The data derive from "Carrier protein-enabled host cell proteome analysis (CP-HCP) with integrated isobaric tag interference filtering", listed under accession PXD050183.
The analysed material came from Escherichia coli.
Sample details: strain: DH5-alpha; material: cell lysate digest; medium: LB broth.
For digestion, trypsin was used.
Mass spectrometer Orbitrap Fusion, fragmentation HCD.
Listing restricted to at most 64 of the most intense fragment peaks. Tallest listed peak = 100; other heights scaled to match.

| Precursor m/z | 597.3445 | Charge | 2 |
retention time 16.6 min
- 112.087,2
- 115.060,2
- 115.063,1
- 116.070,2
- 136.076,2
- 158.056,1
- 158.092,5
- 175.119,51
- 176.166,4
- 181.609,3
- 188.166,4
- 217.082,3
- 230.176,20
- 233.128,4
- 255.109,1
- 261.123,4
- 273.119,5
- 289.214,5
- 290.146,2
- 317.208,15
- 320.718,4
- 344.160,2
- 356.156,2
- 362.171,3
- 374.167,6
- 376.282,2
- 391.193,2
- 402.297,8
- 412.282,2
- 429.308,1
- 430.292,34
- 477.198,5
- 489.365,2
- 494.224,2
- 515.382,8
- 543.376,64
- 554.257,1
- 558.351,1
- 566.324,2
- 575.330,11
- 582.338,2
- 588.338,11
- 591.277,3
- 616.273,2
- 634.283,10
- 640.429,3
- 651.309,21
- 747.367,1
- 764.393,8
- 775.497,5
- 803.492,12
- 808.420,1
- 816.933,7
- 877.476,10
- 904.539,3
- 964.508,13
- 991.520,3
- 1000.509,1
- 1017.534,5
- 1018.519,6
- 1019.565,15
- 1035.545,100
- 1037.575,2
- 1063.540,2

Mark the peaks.
175.119	y1
290.146	y2
391.193	y3
554.257	y4
651.309	y5
764.393	y6
877.476	y7
317.208	b1
430.292	b2
543.376	b3
640.429	b4
803.492	b5
904.539	b6
1019.565	b7
158.092	y1-NH3
273.119	y2-NH3
374.167	y3-NH3
634.283	y5-NH3
747.367	y6-NH3
412.282	b2-H2O
402.297	a2
515.382	a3
775.497	a5
588.338	parent-H2O(2+)
217.082	internal TD
233.128	internal PY-CO
261.123	internal PY
344.160	internal PYT-H2O
362.171	internal PYT
477.198	internal PYTD
112.087	Imm-R-NH3
136.076	Imm-Y

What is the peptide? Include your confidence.
[TMT6plex]-SLLPYTDR (prob. 99%)

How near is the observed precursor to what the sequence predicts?
By calculation the m/z is 597.3400, which means an error of +7.5 ppm.

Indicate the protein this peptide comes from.
Small ribosomal subunit protein bS18 (rpsR, P0A7T9), residues 66 to 73.